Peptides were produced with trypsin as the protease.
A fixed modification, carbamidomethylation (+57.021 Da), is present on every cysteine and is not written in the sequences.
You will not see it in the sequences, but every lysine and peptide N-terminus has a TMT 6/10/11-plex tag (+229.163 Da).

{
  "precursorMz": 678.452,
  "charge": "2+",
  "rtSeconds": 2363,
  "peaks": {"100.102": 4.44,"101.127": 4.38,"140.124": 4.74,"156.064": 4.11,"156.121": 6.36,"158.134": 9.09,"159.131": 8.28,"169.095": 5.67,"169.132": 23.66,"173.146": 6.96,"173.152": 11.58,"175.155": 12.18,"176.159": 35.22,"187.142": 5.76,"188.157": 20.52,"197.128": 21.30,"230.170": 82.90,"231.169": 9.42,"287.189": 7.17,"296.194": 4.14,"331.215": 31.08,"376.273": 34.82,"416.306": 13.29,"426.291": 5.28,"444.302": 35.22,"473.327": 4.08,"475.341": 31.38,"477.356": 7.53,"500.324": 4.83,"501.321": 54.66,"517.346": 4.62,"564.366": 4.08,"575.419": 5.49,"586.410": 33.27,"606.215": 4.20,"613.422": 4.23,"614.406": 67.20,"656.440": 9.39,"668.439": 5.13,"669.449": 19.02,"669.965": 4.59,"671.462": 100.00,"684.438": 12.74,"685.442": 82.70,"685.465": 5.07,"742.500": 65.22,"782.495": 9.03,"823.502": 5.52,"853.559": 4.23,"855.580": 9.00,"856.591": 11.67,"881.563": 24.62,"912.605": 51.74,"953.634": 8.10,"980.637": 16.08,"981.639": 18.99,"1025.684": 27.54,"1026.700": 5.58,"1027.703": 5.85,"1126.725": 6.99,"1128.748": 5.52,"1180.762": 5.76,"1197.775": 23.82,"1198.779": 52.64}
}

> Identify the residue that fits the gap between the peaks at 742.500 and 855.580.
The distance between the peaks is 113.080, which fits the residue mass of leucine or isoleucine (L/I), 113.084.

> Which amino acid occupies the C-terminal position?
K, lysine.

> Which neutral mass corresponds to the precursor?
It is 1354.889 Da, since (m/z − 1.00728) × 2 gives that value.

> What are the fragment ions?
- y4+, 671.462
- tag ion, 230.170
- b5+, 685.442
- b4+, 614.406
- y5+, 742.500
- b3+, 501.321
- y7+, 912.605
- b2+, 444.302
- y1+, 376.273
- a4+, 586.410
- y2+, 475.341
- b1+, 331.215
- y8+, 1025.684
- b7+, 881.563
- internal PV-CO, 169.132
- internal PV, 197.128
- p-H2O++, 669.449
- b8+ 13C, 981.639
- b8+, 980.637
- a2+, 416.306
- b6+, 782.495
- y6+, 855.580
- internal AP, 169.095
- b2-H2O+, 426.291
- internal PVV, 296.194
- a3+, 473.327

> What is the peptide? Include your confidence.
TLGIAPVVK
Chance of being right: 0.99
Also possible: none

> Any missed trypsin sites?
None present.

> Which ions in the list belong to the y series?
y1, y2, y4, y5, y6, y7 and y8.